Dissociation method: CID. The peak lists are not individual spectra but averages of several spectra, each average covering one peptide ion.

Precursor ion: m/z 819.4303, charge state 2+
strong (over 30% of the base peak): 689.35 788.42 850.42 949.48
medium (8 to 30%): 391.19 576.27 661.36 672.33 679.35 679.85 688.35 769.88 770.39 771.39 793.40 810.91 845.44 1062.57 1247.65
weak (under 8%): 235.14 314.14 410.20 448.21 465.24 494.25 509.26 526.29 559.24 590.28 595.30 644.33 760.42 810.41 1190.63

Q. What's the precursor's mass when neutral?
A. Neutral mass = 2 × (m/z − 1.00728) = 1636.846 Da.

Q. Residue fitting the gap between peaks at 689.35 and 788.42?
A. The residue matching the gap of 99.07 is valine (V), residue mass 99.07.

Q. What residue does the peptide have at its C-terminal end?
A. Lysine (K).

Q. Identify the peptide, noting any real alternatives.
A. VYQGQLVGPTTFEAK (confidence 99%)

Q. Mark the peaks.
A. 850.42: y8, 949.48: y9, 689.35: b6, 788.42: b7, 793.40: y7, 1062.57: y10, 688.35: y13²⁺, 576.27: b5, 1247.65: y12, 391.19: b3, 771.39: b7-NH3, 672.33: b6-NH3, 770.39: y14²⁺ isotope, 661.36: a6, 810.91: precursor-NH3²⁺, 679.85: y13-NH3²⁺, 845.44: b8, 769.88: y14²⁺, 679.35: y13-H2O²⁺, 810.41: precursor-H2O²⁺, 448.21: b4, 235.14: a2, 595.30: y5, 494.25: y4, 760.42: a7, 1190.63: y11, 559.24: b5-NH3, 314.14: int. QGQ